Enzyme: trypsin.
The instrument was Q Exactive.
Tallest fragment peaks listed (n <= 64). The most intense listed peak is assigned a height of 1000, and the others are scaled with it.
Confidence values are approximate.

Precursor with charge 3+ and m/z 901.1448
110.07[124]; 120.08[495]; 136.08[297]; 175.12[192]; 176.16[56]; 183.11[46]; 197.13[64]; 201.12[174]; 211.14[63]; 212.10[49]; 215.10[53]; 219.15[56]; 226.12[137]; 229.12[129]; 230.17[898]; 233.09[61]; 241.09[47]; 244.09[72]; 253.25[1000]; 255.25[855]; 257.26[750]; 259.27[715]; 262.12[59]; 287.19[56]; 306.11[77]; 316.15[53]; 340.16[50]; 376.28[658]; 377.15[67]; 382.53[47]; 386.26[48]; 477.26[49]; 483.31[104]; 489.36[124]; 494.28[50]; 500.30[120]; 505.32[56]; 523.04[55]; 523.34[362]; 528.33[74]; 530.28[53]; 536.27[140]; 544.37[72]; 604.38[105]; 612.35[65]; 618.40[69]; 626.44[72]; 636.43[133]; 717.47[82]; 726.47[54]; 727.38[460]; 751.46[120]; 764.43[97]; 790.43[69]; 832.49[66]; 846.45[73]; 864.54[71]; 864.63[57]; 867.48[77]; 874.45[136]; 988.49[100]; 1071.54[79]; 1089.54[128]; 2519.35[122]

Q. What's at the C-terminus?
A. Lysine, K.

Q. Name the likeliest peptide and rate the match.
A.
- (tmt)-GPVEDFNTVDLSGNYLDLFK(tmt) | 99%

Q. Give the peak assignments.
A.
m/z 230.17: intact tag
m/z 376.28: y1
m/z 120.08: Imm-F
m/z 727.38: b5
m/z 523.34: y2
m/z 136.08: Imm-Y
m/z 874.45: b6
m/z 636.43: y3
m/z 1089.54: b8
m/z 751.46: y4
m/z 483.31: b3
m/z 988.49: b7
m/z 846.45: a6
m/z 864.54: y5
m/z 377.15: int(DFN)
m/z 612.35: b4
m/z 287.19: b1
m/z 316.15: int(TVD)

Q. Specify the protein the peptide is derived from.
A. Granule-bound starch synthase 2, chloroplastic/amyloplastic (Q43093, Pisum sativum), residues 437 to 456 (shared; other genes: 1).

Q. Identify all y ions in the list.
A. y1, y2, y3, y4 and y5.

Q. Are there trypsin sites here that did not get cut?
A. There are none.